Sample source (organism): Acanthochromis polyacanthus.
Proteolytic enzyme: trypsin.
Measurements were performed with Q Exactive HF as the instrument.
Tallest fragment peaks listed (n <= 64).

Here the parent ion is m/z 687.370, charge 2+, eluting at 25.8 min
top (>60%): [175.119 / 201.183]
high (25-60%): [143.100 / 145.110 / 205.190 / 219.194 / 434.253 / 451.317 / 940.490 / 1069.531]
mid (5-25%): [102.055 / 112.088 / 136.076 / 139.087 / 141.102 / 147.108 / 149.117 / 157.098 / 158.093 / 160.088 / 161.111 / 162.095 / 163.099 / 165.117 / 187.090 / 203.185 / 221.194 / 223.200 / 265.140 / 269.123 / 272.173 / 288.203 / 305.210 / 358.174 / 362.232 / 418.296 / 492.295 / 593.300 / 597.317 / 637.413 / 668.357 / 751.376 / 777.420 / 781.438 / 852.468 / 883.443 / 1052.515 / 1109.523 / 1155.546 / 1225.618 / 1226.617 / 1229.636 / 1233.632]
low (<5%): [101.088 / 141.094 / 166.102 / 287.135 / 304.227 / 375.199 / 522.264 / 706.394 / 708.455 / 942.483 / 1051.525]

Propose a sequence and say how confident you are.
(itraq8)-EYALAFAER
Match confidence: high

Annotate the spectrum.
175.119 -> y1, 434.253 -> b1, 940.490 -> y8, 305.210 -> tag ion, 158.093 -> y1-NH3, 852.468 -> b5, 668.357 -> b3, 781.438 -> b4, 136.076 -> Y immonium, 777.420 -> y7, 597.317 -> b2, 112.088 -> R-NH3 immonium, 593.300 -> y5, 358.174 -> y3-NH3, 102.055 -> E immonium, 522.264 -> y4, 375.199 -> y3, 706.394 -> y6, 287.135 -> y2-NH3

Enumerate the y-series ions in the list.
y1, y3, y4, y5, y6, y7 and y8.

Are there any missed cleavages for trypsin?
Zero missed sites.

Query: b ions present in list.
b1, b2, b3, b4 and b5.

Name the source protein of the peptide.
Peroxisomal multifunctional enzyme type 2 (A0A3Q1EGG2), residues 22 to 30.